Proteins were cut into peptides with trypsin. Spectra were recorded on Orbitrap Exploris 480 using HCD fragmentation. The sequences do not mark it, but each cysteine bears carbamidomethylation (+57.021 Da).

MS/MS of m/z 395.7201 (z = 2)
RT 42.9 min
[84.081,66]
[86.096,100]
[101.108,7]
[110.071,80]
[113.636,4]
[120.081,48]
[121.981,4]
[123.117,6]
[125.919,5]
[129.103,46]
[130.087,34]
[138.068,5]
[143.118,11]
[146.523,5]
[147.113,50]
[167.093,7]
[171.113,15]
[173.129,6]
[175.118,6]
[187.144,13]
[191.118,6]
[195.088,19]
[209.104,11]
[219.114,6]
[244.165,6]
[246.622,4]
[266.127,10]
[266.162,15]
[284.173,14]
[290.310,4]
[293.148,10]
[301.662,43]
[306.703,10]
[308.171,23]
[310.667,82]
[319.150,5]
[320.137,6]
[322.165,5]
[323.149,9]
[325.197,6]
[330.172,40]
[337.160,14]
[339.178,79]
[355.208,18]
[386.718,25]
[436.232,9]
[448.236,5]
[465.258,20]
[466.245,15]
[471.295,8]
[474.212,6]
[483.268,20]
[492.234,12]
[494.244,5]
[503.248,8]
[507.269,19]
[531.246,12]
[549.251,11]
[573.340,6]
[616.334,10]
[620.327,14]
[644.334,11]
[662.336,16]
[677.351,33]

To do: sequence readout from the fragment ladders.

In neutral form, the 2+ precursor at m/z 395.7201 has a mass of 789.426 Da.

The y series is read from the C-terminus and starts from water plus a proton (19.018):
y1 147.113: +128.095 = K
y2 284.173: +137.060 = H
y3 355.208: +71.035 = A
y4 483.268: +128.060 = Q
y5 620.327: +137.059 = H
y6 677.351: +57.024 = G
From the last y ion to the intact peptide (MH+): 113.08 = L/I

b ions read from the N-terminal end; the starting point is a proton (1.007):
b2 171.113: +170.106 = tentatively A + V, or G + L/I, order unknown
b3 308.171: +137.058 = H
b4 436.232: +128.061 = Q
b5 507.269: +71.037 = A
b6 644.334: +137.065 = H
Interval from the last b ion to the full peptide (MH+ less H2O): 128.09 = K

The matched sequence, LGHQAHK, has a theoretical mass of 789.425 Da. The mass differences alone cannot distinguish L from I.

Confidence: confident
Annotated peaks:
147.113  y(1)
284.173  y(2)
355.208  y(3)
483.268  y(4)
620.327  y(5)
310.667  y(5)(2+)
677.351  y(6)
339.178  y(6)(2+)
171.113  b(2)
308.171  b(3)
436.232  b(4)
507.269  b(5)
644.334  b(6)
129.103  y(1)-18
130.087  y(1)-17
266.162  y(2)-18
465.258  y(4)-18
466.245  y(4)-17
143.118  a(2)
616.334  a(6)
386.718  parent-18(2+)
167.093  GH-28 internal
195.088  GH internal
209.104  AH internal
266.127  HQ internal
323.149  GHQ internal
337.160  HQA internal
84.081  Imm-K-17
86.096  Imm-L/I
101.108  Imm-K
110.071  Imm-H